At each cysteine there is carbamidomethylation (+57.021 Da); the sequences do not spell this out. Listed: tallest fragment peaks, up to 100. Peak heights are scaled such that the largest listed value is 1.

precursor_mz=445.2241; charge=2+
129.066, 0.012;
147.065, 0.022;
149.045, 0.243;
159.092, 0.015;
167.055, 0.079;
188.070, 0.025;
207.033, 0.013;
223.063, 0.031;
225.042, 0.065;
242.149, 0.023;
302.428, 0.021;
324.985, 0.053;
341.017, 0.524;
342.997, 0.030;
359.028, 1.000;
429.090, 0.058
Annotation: -
First choice: none found
Measured neutral mass: 888.434 Da

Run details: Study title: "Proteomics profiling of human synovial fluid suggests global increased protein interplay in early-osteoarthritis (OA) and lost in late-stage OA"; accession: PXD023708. The sample derives from Homo sapiens. Sample details: material: synovial fluid; clinical group: knee osteoarthritis. Proteins were cut into peptides with trypsin. These are HCD spectra acquired on Q Exactive HF-X.